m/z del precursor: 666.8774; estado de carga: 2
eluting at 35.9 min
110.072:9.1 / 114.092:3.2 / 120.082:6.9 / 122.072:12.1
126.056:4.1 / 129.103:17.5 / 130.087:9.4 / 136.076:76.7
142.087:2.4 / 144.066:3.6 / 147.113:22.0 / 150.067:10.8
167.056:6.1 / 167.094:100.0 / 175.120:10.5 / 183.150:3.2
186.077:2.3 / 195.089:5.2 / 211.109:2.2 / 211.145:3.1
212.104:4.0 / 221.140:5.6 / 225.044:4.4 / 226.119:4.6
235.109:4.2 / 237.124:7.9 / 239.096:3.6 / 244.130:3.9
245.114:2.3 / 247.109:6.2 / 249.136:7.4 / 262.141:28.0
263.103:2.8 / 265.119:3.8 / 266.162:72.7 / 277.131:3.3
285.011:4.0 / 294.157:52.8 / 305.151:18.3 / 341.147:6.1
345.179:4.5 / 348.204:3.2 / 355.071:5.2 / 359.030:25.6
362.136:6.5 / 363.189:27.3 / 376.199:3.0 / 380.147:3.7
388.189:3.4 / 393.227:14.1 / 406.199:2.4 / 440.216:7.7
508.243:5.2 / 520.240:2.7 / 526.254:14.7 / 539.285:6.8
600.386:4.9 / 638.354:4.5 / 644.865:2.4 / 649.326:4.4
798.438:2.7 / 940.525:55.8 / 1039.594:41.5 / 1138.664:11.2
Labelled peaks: 175.120 = y1+, 600.386 = y5+, 940.525 = y8+, 1039.594 = y9+, 1138.664 = y10+, 294.157 = b2+, 393.227 = b3+, 167.094 = a1+, 266.162 = a2+, 212.104 = internal-PN, 341.147 = internal-PNE, 440.216 = internal-VPNE, 539.285 = internal-PNEVV, 638.354 = internal-PNEVVV, 110.072 = immonium H
Peptide matches:
1) H(+57.02)VVPNEVVVQR (medium, 75%)
2) (+57.02)-HVVPNEVVVQR (very low, 10%)
Too few site-determining ions to place the modification firmly.
Precursor neutral mass: 1331.740 Da

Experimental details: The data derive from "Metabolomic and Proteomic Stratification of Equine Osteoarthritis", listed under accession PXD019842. The sample derives from Equus caballus. The sample: material: synovial fluid; extract: ProteoMiner depleted. Digestion protease: trypsin. Instrument used: Q Exactive.